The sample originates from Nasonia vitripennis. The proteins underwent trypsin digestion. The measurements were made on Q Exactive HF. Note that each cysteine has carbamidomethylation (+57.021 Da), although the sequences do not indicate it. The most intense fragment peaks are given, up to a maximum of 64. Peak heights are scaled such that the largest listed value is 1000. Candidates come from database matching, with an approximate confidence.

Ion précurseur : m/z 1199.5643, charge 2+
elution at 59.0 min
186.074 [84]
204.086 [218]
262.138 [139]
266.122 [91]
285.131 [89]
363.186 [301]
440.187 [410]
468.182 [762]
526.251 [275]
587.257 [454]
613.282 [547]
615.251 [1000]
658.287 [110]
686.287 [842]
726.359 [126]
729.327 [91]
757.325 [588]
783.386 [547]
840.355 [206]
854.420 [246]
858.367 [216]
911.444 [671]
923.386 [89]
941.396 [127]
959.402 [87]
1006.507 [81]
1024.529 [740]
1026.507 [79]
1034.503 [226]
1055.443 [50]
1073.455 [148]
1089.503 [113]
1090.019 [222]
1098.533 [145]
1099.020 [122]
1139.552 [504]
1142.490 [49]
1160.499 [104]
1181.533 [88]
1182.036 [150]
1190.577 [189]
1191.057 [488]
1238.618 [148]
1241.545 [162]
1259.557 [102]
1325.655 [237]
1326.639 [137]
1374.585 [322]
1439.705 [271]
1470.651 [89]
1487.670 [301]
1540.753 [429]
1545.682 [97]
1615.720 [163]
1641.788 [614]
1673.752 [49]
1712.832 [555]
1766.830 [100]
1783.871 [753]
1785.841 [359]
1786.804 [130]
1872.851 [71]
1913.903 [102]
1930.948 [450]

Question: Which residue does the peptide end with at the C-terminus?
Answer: Lysine, i.e. K.

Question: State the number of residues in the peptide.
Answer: 23 residues long.

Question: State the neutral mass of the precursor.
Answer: It is 2397.114 Da, since (m/z − 1.00728) × 2 gives that value.

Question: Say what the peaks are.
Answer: 262.138: y2, 363.186: y3, 526.251: y4, 613.282: y5, 726.359: y6, 783.386: y7, 854.420: y8, 911.444: y9, 1024.529: y10, 1139.552: y11, 1238.618: y12, 1325.655: y13, 1439.705: y14, 1540.753: y15, 1641.788: y16, 1712.832: y17, 1783.871: y18, 1930.948: y19, 1034.503: y20²⁺, 1098.533: y21²⁺, 468.182: b4, 615.251: b5, 686.287: b6, 757.325: b7, 858.367: b8, 1073.455: b10, 1160.499: b11, 1259.557: b12, 1374.585: b13, 1487.670: b14, 1615.720: b16, 1785.841: b18, 1872.851: b19, 1006.507: y10-H2O, 1766.830: y18-NH3, 1913.903: y19-NH3, 1090.019: y21-NH3²⁺, 840.355: b8-H2O, 941.396: b9-H2O, 1055.443: b10-H2O, 1142.490: b11-H2O, 1241.545: b12-H2O, 1470.651: b14-NH3, 440.187: a4, 587.257: a5, 729.327: a7, 1190.577: parent-H2O²⁺, 1191.057: parent-NH3²⁺, 266.122: internal QH

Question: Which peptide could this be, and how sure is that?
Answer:
* SDQHFAATTNSVDLGAGLSYTDK | 0.99

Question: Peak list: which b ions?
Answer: b4, b5, b6, b7, b8, b10, b11, b12, b13, b14, b16, b18 and b19.

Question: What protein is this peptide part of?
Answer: Apolipophorins (100120378, A0A7M7G5E8), residues 2290 to 2312.

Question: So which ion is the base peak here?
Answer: m/z 615.251 is assigned as b5, that is, the first 5 residues (SDQHF), charge 1+.

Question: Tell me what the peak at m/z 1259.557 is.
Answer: m/z 1259.557 is identified as b12, representing the first 12 residues (SDQHFAATTNSV), charge 1+.